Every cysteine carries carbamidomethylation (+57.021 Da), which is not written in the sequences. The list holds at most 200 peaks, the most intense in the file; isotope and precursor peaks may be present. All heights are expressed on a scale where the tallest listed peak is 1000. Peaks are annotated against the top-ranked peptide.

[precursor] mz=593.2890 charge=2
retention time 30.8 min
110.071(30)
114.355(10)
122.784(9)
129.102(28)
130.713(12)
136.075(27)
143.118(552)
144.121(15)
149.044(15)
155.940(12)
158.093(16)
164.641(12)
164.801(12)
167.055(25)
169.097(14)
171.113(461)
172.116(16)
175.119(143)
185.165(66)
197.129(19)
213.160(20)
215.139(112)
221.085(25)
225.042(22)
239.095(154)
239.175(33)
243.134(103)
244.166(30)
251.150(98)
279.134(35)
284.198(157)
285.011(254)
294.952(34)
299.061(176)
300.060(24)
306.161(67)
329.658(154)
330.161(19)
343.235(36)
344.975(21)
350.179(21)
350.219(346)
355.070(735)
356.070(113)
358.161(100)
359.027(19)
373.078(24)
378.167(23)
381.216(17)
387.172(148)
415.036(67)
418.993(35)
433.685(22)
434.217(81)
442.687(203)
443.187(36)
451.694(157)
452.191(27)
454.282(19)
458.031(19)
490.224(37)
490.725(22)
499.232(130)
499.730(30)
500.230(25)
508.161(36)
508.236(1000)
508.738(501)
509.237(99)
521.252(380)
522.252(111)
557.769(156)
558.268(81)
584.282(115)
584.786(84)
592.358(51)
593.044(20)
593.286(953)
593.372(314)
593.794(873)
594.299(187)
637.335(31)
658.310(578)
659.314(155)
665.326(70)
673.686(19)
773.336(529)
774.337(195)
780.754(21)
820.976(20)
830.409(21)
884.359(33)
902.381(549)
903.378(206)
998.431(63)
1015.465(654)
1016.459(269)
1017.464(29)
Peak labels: y1 (175.119), y2 (306.161), y3 (434.217), y4 (521.252), y5 (658.310), y5++ (329.658), y6 (773.336), y6++ (387.172), y7 (902.381), y7++ (451.694), y8 (1015.465), y8++ (508.236), y9++ (557.769), b2 (171.113), b3 (284.198), b6 (665.326), y1-NH3 (158.093), y6-H2O++ (378.167), y7-H2O++ (442.687), y8-NH3 (998.431), y8-H2O++ (499.232), a2 (143.118), a6 (637.335), p-H2O++ (584.282), p++ (593.286), internal VL-CO (185.165), internal VL (213.160), internal LE-CO (215.139), internal LE (243.134), internal LED (358.161), imm. H (110.071), a2 M+1 (144.121), b2 M+1 (172.116), y5++ M+1 (330.161), y7-H2O++ M+1 (443.187), y7++ M+1 (452.191), y8-H2O++ M+1 (499.730), y8-H2O++ M+2 (500.230), y8++ M+1 (508.738), y8++ M+2 (509.237), y4 M+1 (522.252), y9++ M+1 (558.268), p-H2O++ M+1 (584.786), y5 M+1 (659.314), y6 M+1 (774.337), y7 M+1 (903.378), y8 M+1 (1016.459), y8 M+2 (1017.464)
Possible sequences: {"AVLEDHSQMR": "99%"}
Mass error: +2.2 ppm
Share of listed intensity explained: 70%
Cleavages seen: 9 of 9
Source protein: Telomerase-binding protein EST1A (SMG6, Q86US8)
Protein's organism: Homo sapiens

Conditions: The biological material was derived from Homo sapiens. Ion dissociation was performed by HCD.